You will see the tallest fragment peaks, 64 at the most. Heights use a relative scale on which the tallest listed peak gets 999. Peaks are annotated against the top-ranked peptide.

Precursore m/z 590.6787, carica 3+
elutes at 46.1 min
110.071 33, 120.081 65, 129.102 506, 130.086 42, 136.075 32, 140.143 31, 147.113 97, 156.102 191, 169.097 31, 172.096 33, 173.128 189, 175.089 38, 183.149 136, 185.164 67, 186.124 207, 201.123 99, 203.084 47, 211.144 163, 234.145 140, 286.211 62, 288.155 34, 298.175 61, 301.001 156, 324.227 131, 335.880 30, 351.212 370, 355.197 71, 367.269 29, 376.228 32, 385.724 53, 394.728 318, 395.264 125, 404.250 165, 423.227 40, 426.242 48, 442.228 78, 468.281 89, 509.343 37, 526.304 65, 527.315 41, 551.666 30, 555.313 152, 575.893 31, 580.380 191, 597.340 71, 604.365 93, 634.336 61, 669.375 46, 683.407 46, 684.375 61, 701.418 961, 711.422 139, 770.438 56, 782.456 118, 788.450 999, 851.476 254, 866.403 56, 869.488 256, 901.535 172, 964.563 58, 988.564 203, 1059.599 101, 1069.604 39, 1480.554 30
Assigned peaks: 129.102: y1-H2O; 130.086: y1-NH3; 147.113: y1; 169.097: b2-NH3; 173.128: internal-SI-CO; 175.089: internal-AM-CO; 183.149: internal-PI-CO; 186.124: b2; 201.123: internal-SI; 203.084: internal-AM; 211.144: internal-PI; 234.145: y2; 288.155: internal-SIS; 298.175: internal-PK(lac); 324.227: internal-PII; 351.212: y6²⁺; 355.197: internal-PK(lac)G; 385.724: y7-H2O²⁺; 394.728: y7²⁺; 395.264: internal-PIIA; 404.250: y4; 426.242: b9-H2O²⁺; 442.228: internal-SPK(lac)G; 468.281: internal-PK(lac)GI; 509.343: b5; 526.304: b11-H2O²⁺; 555.313: internal-PK(lac)GIS; 580.380: b6; 597.340: internal-PIIAMA; 604.365: y5; 683.407: y6-H2O; 701.418: y6; 711.422: b7; 770.438: y7-H2O; 782.456: b8; 788.450: y7; 851.476: b9-H2O; 869.488: b9; 901.535: y8; 964.563: b10-H2O; 988.564: y9; 1059.599: y10; 1069.604: b11
Proposed sequence: GKPIIAMASISPK(lac)GISK
Confidence: highly likely, 90%
Modifications: lactylation on K13
Formula: C79H140N20O23S
Explained intensity: 86%
Bond coverage: 12 of 16
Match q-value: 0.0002
Protein: 4-hydroxybutyrate coenzyme A transferase (LOC113202499, A0A6J1S001)
Protein positions: 400-416
Precursor neutral mass: 1769.014 Da
Order not fixed by the main ion series: G1-K2, P3-I5, G14-I15

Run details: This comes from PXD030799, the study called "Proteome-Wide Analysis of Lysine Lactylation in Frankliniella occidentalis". Source organism: Frankliniella sp. BIOUG14947-G11. Sample conditions: material: whole insect; extract: anti-lactyllysine immunoaffinity enrichment. The digest was prepared with trypsin. Tandem mass spectra were obtained on Q Exactive HF by means of HCD fragmentation.